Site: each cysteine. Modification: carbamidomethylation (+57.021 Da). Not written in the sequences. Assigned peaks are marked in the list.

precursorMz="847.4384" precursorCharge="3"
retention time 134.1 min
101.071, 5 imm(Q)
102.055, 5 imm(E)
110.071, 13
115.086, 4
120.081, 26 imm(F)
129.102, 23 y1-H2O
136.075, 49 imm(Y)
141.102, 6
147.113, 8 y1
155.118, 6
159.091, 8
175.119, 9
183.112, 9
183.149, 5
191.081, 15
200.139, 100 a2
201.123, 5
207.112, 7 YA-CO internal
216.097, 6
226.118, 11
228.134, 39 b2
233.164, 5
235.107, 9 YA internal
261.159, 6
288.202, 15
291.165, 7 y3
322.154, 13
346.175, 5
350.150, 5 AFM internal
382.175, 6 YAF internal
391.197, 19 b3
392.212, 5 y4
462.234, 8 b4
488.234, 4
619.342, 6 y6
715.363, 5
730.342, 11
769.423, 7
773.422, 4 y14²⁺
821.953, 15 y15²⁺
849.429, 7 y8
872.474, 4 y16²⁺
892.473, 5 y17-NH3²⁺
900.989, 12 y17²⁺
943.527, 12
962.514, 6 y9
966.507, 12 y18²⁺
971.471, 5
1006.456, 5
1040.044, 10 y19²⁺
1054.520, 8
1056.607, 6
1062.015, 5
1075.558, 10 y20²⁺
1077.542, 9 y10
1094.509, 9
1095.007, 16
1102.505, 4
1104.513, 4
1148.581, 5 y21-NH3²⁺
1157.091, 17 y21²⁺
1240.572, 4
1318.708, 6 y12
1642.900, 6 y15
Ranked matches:
- NIYAFMGTPVQKLDLTENLTGSK, 99%
PTMs: none
Molecular formula: C113H182N28O36S
Calculated mass: 2539.2992 Da
Precursor error: -2.3 ppm
Share of listed intensity explained: 65%
Species: Homo sapiens
Measured neutral mass: 2539.293 Da

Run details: The biological material was derived from Homo sapiens. The sample: method: strong cation exchange fractionation; extract: strong cation exchange peptide fraction; fraction: SCX fraction X. The digest was prepared with trypsin. The fragmentation method was HCD.